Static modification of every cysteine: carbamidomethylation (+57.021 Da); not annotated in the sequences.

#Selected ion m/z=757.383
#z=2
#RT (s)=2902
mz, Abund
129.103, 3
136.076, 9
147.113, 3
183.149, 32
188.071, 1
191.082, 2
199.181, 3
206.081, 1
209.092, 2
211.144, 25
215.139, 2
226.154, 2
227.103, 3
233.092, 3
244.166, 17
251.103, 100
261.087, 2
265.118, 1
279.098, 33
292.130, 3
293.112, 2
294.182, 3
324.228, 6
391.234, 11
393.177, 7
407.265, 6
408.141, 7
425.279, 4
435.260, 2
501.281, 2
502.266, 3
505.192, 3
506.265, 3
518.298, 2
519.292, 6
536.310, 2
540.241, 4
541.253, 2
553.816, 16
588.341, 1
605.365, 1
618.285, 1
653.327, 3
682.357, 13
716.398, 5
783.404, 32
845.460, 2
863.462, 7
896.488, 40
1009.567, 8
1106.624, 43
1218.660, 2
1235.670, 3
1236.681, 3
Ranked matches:
- DYEPIITYQFPK (confident)
Mods: none
Elemental formula: C73H104N14O21
Calculated monoisotopic mass: 1512.7500 Da
Intensity explained: 91%
Bonds covered: 10 of 11
Species: Homo sapiens
Measured neutral mass: 1512.751 Da
Order taken from the database: D1-Y2
Assignments:
129.103  y1-H2O
136.076  Imm-Y
147.113  y1
183.149  internal-PI-CO
209.092  internal-EP-H2O
211.144  internal-PI
215.139  internal-IT
226.154  y2-H2O
227.103  internal-EP
244.166  y2
251.103  a2
261.087  b2-H2O
265.118  internal-TY
279.098  b2
292.130  internal-YQ
293.112  internal-YE
324.228  internal-PII
391.234  y3
393.177  internal-TYQ
408.141  b3
425.279  internal-PIIT
501.281  y4-H2O
502.266  y4-NH3
505.192  b4
506.265  internal-ITYQ
519.292  y4
553.816  y9++
588.341  internal-PIITY
682.357  y5
716.398  internal-PIITYQ
783.404  y6
896.488  y7
1009.567  y8
1106.624  y9
1235.670  y10
1236.681  y10 isotope

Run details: The specimen is from Homo sapiens. The spectra were recorded with HCD fragmentation.